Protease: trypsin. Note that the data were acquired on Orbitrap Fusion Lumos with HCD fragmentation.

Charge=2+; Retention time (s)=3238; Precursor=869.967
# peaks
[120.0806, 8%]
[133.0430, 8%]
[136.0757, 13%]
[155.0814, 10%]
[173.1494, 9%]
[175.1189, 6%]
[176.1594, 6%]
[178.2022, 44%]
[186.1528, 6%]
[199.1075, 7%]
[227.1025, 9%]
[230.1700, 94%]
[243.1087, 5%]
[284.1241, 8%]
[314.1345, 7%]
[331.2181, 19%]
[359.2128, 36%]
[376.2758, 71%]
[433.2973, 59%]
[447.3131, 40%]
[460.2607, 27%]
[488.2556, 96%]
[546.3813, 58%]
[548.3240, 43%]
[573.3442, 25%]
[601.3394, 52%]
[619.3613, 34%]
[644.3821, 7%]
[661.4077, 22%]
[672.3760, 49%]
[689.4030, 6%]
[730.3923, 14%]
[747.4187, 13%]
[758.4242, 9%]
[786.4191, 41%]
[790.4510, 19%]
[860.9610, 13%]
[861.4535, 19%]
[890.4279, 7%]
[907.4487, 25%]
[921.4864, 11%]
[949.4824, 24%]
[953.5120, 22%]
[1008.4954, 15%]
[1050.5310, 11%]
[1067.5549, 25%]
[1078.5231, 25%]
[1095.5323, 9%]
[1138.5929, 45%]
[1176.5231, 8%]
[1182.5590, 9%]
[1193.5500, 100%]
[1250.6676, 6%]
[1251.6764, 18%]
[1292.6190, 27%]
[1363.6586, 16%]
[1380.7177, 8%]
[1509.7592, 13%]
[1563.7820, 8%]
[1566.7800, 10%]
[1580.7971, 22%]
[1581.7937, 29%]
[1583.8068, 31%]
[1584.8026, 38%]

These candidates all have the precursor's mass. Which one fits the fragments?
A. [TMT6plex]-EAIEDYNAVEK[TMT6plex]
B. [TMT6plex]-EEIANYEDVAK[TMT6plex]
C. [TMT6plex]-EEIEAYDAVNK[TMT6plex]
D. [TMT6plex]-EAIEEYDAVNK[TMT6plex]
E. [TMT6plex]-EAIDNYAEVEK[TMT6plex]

B
Matched b and y fragment ions: 6 for A, 20 for B, 9 for C, 6 for D and 4 for E.

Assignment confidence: very high
Peak annotations: 376.2758 is y1, 447.3131 is y2, 546.3813 is y3, 661.4077 is y4, 790.4510 is y5, 953.5120 is y6, 1067.5549 is y7, 1138.5929 is y8, 1251.6764 is y9, 1380.7177 is y10, 359.2128 is b1, 488.2556 is b2, 601.3394 is b3, 672.3760 is b4, 786.4191 is b5, 949.4824 is b6, 1078.5231 is b7, 1193.5500 is b8, 1292.6190 is b9, 1363.6586 is b10, 644.3821 is y4-NH3, 1050.5310 is y7-NH3, 1176.5231 is b8-NH3, 331.2181 is a1, 460.2607 is a2, 573.3442 is a3, 758.4242 is a5, 921.4864 is a6, 860.9610 is precursor-H2O++, 861.4535 is precursor-NH3++, 136.0757 is Y immonium, 230.1700 is whole tag